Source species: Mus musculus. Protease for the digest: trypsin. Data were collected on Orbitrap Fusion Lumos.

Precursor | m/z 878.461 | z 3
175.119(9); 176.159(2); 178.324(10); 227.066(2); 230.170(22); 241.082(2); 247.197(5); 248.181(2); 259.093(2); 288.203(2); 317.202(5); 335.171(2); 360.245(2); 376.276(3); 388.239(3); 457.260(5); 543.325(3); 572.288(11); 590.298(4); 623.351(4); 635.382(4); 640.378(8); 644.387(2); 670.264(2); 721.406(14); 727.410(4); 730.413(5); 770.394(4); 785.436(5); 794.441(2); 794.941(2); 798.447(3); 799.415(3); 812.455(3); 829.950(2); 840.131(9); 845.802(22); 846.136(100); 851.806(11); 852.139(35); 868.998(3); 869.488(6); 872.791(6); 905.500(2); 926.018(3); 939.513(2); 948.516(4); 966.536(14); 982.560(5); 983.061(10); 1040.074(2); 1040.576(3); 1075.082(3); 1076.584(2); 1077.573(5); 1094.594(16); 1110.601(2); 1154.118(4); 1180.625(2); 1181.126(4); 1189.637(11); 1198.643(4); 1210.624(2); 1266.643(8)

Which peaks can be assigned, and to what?
ion	m/z
y1	175.119
whole tag	230.170
y2	288.203
b1	317.202
a2	360.245
b2	388.239
b3-H3PO4	457.260
y5	543.325
b4-H3PO4	572.288
y6-NH3	623.351
b8-H3PO4++	635.382
y6	640.378
b4	670.264
b10-H3PO4++	721.406
y7	727.410
b10++	770.394
b11-H3PO4++	785.436
y8	798.447
b6-H3PO4	799.415
y14++	812.455
precursor-H3PO4+++	845.802
y15++	868.998
y9	869.488
precursor-NH3+++	872.791
y16++	926.018
y10	966.536
y17++	982.560
y17++ 13C	983.061
y18++	1040.074
y18++ 13C	1040.576
y11-H2O	1076.584
y11-NH3	1077.573
y11	1094.594
y13	1266.643

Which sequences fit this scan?
[TMT6plex]-SAS[Phospho]DINLK[TMT6plex]GDQPAASPGPTLR
Confidence: confident, 99%
Other possibilities: none in contention